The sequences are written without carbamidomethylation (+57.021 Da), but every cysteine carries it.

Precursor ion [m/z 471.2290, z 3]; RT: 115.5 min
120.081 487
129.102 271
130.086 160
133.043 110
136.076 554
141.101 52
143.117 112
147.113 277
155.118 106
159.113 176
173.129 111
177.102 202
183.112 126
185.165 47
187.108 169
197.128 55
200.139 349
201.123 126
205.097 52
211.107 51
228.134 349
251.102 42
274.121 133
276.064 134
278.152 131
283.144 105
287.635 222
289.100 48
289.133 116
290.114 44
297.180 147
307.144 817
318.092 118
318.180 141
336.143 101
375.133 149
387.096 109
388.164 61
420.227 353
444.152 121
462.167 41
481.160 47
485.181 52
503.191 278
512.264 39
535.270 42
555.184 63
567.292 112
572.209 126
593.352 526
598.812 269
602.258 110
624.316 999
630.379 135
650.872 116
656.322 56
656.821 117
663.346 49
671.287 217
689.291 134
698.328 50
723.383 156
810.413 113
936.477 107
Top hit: VQCDVSVGFICK
P(correct): 99%
Modifications: only the fixed ones
Calculated mass: 1410.6636 Da
Precursor mass error: +1.1 ppm
Matched intensity: 62%
Cleavages seen: 10 of 11
From protein: Mucin-2 (MUC2, Q02817)
Taxon: Homo sapiens
Precursor neutral mass: 1410.665 Da
Stretches of unproven order: V1-Q2
Fragment ions: 120.08 [immonium F], 129.10 [y1-H2O], 130.09 [y1-NH3], 133.04 [immonium C(cam)], 147.11 [y1], 159.11 [int VS-CO], 177.10 [int GF-CO], 187.11 [int VS], 200.14 [a2], 205.10 [int GF], 211.11 [b2-NH3], 228.13 [b2], 274.12 [int IC], 276.06 [int CD], 289.13 [y2-H2O], 290.11 [y2-NH3], 307.14 [y2], 318.18 [int GFI], 375.13 [int CDV], 388.16 [b3], 420.23 [y3], 462.17 [int CDVS], 485.18 [b4-H2O], 503.19 [b4], 567.29 [y4], 602.26 [b5], 624.32 [y5], 671.29 [b6-H2O], 689.29 [b6], 723.38 [y6], 810.41 [y7]

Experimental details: organism=Homo sapiens. Recorded for this sample: material: colorectal tissue, microdissected cells (FFPE); clinical group: cancer. Proteolysis: trypsin. Note that fragmentation was by HCD.